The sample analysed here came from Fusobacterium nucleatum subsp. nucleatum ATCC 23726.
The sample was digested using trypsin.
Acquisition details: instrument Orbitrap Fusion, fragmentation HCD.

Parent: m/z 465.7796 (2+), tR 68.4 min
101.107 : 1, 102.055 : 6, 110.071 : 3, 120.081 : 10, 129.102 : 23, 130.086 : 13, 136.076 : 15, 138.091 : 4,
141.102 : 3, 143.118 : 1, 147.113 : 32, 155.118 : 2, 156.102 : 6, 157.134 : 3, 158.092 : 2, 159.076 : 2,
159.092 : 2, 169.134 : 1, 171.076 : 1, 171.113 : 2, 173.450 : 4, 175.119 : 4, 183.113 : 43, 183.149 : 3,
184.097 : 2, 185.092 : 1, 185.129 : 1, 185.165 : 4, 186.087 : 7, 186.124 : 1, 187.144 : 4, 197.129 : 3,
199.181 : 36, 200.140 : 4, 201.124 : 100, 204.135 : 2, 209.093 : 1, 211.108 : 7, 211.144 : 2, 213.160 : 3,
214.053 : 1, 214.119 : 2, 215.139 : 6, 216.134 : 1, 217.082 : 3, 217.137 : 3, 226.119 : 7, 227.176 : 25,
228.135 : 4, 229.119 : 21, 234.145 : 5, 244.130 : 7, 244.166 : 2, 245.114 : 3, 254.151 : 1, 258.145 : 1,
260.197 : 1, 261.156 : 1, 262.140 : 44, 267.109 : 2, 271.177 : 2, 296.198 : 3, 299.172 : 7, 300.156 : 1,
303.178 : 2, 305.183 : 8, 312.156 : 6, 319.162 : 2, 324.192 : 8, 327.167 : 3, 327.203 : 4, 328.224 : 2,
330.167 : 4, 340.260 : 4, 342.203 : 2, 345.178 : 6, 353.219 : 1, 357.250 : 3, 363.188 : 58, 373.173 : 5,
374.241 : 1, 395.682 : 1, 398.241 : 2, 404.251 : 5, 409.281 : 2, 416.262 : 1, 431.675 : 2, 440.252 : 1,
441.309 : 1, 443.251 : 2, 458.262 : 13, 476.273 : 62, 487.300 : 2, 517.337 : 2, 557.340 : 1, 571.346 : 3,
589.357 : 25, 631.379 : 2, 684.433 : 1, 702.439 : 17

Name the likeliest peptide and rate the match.
#1 EVLILTDK	0.99

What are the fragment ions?
  201.124 a2
  476.273 y4
  363.188 y3
  262.140 y2
  199.181 internal-LI-CO
  147.113 y1
  589.357 y5
  227.176 internal-LI
  129.102 y1-H2O
  229.119 b2
  702.439 y6
  458.262 y4-H2O
  130.086 y1-NH3
  324.192 b3-H2O
  211.108 b2-H2O
  244.130 y2-H2O
  102.055 a1
  345.178 y3-H2O
  312.156 internal-LTD-H2O
  215.139 internal-LT
  187.144 internal-LT-CO
  330.167 internal-LTD
  185.165 internal-VL-CO
  340.260 internal-LIL
  245.114 y2-NH3
  571.346 y5-H2O
  197.129 internal-LT-H2O
  217.082 internal-TD
  213.160 internal-VL
  342.203 b3
  443.251 internal-ILTD
  328.224 internal-ILT
  684.433 y6-H2O
  441.309 internal-LILT
  101.107 immonium K

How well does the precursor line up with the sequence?
theoretical_mz=465.7790; error=+1.4 ppm.

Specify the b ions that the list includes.
b2 and b3.

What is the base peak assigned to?
The identity of the m/z 201.124 peak is a2: the first 2 residues (EV), charge 1+, minus CO.